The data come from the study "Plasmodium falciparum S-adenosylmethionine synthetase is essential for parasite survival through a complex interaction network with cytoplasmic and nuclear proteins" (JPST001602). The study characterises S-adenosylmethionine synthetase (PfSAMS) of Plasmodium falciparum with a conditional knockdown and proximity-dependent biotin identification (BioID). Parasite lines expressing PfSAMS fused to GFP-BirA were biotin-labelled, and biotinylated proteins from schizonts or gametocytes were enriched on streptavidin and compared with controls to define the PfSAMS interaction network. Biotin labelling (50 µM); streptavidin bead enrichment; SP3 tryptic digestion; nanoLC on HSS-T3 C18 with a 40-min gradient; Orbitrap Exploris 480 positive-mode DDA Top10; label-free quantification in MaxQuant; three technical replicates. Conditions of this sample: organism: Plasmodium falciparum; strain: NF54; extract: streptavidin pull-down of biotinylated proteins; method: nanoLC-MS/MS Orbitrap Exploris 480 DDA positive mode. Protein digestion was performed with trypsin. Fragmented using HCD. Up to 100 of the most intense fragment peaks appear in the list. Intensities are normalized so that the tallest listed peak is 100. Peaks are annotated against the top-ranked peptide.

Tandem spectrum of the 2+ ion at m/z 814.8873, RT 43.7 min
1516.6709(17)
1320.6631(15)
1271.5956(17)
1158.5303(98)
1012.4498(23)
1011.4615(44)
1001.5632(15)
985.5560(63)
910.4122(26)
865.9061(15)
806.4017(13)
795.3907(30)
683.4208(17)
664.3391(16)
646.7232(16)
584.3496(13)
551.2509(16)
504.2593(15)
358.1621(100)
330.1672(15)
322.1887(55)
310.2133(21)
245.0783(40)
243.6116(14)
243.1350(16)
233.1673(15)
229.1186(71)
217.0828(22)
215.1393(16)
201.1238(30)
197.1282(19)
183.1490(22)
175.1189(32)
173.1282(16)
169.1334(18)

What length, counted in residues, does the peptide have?
13 residues.

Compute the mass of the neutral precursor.
1627.760 Da, i.e. (m/z − 1.00728) × 2.

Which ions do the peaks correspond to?
y1 +R: 175.1189
y2 +F: 322.1887
y4 +ND: 551.2509
y5 +L: 664.3391
y6 +M: 795.3907
y7 +D: 910.4122
y8 +T: 1011.4615
y9 +F: 1158.5303
y10 +I: 1271.5956
b2 +ID: 229.1186
b3 +E: 358.1621
a2: 201.1238
a3: 330.1672
int EI-CO: 215.1393
int TD: 217.0828
int EI: 243.1350
int DE: 245.0783

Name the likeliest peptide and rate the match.
IDEIFTDMLNDFR
Match probability: 99%